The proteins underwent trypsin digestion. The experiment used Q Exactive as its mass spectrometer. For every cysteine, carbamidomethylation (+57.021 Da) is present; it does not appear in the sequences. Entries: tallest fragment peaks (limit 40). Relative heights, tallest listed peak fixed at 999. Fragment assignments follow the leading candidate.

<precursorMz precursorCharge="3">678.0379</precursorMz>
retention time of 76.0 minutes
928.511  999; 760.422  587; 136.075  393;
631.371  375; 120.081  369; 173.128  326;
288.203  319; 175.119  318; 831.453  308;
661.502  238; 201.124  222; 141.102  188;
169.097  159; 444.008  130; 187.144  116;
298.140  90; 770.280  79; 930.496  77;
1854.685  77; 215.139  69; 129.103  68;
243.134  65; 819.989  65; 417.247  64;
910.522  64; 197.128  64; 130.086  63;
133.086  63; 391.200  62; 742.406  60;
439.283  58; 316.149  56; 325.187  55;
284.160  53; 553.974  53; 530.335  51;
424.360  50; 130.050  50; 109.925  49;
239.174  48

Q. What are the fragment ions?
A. 136.075 Y immonium, 141.102 PA-CO internal, 169.097 PA internal, 173.128 IS-CO internal, 175.119 y1, 187.144 TI-CO internal, 197.128 TI-H2O internal, 201.124 IS internal, 215.139 TI internal, 243.134 IE internal, 288.203 y2, 298.140 PAE internal, 316.149 SLD internal, 391.200 b4, 417.247 y3, 530.335 y4, 631.371 y5, 742.406 y6-H2O, 760.422 y6, 831.453 y7, 928.511 y8

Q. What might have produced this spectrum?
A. YGLGLATISLDPAETIELR
Probability correct: 99%